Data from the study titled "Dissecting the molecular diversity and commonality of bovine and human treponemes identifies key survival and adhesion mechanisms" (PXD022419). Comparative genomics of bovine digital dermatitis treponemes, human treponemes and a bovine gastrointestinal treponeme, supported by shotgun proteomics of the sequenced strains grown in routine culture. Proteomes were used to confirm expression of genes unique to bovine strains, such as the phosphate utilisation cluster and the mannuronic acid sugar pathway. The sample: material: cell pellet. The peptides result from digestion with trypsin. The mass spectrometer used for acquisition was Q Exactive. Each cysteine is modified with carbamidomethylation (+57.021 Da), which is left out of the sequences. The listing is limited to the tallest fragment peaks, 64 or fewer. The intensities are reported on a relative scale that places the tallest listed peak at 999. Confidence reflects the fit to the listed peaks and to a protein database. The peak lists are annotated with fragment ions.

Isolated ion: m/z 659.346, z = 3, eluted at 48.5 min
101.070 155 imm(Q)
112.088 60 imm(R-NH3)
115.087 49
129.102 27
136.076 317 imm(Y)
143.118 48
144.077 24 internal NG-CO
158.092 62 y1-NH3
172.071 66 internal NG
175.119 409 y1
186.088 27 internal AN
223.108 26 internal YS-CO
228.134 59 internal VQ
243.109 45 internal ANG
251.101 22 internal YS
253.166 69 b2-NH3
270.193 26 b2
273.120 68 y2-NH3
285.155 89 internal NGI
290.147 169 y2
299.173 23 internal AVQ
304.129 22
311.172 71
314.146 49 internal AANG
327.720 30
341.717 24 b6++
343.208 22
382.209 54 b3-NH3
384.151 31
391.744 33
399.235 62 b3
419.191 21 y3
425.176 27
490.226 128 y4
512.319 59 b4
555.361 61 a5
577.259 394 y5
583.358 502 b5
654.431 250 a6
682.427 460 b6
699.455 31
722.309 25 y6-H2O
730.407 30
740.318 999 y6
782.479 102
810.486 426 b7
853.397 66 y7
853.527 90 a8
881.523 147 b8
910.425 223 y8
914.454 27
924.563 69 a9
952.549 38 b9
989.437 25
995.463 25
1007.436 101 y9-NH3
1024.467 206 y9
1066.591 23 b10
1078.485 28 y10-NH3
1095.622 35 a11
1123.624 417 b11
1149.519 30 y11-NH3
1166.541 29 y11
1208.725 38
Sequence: IRELAVQAANGIYSAEDR, probability 50% or LRELAVQAANGIYSAEDR, probability 50%
Observed mass: 1975.016 Da